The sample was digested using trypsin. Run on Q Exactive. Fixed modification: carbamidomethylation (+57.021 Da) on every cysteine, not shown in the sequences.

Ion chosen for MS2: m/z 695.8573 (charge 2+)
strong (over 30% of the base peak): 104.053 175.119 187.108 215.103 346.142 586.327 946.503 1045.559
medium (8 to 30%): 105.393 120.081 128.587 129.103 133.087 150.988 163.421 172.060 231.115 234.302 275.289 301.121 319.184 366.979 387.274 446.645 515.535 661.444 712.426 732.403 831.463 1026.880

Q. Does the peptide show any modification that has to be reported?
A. Negative.

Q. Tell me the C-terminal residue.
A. Arginine, i.e. R.

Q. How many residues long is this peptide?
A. Number of residues: 12.

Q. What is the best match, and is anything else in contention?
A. DVMVDVVMDVLR
Confidence: firm
Close rivals: nothing close

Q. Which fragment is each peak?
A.
- 175.119: y1
- 387.274: y3
- 732.403: y6
- 831.463: y7
- 946.503: y8
- 1045.559: y9
- 215.103: b2
- 346.142: b3
- 187.108: a2
- 231.115: internal-VM
- 104.053: M immonium

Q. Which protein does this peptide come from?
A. Coatomer subunit beta-1 (Os11g0174000, Q53PC7), residues 314 to 325; the same sequence is also encoded elsewhere (other genes: 2).

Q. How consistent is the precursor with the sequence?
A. Theoretical m/z = 695.8571, thus error = +0.3 ppm.

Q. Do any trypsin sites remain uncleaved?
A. Zero missed sites.

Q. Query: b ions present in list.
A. b2 and b3.